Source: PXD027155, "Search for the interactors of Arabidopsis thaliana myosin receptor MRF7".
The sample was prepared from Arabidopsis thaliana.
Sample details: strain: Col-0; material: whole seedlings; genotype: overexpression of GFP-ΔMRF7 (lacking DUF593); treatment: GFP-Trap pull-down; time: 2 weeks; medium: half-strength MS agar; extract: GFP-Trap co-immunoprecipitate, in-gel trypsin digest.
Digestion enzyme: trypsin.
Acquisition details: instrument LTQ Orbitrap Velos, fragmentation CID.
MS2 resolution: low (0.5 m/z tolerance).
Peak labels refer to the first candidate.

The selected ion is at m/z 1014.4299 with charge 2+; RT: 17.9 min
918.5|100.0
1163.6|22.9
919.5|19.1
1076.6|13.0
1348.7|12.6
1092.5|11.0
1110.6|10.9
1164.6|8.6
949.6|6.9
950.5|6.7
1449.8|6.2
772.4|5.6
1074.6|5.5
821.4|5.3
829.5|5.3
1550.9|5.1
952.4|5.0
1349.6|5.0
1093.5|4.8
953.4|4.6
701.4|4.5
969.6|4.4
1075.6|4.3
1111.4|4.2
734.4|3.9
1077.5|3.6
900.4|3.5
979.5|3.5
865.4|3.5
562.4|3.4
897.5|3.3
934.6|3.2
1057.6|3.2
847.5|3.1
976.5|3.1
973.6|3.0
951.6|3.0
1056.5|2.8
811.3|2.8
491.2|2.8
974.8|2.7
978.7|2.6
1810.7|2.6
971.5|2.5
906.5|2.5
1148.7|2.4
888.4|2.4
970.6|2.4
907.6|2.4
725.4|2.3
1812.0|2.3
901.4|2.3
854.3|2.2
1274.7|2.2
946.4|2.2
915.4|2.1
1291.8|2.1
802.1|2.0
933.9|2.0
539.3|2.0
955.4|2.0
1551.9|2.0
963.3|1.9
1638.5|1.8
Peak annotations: {"918.5": "y10", "1163.6": "y13", "919.5": "y10 13C", "1076.6": "y12", "1348.7": "y15", "1092.5": "b11-H2O", "1110.6": "b11", "1164.6": "y13 13C", "1449.8": "y16", "821.4": "y9", "1550.9": "y17", "952.4": "b9", "1349.6": "y15 13C", "1111.4": "b11 13C", "734.4": "y8", "1077.5": "y12 13C", "900.4": "y10-H2O", "865.4": "b8", "562.4": "y6", "847.5": "b8-H2O", "491.2": "y5", "1810.7": "b19", "971.5": "y11-H2O", "906.5": "y19++", "725.4": "y16++", "1274.7": "y14-NH3", "1291.8": "y14", "1551.9": "y17 13C"}
Top hit: DTSC[Propionamide]TTGQSSAPSGDATGDAK
Chance of being right: 70%
Also possible: none found
Observed mass: 2026.845 Da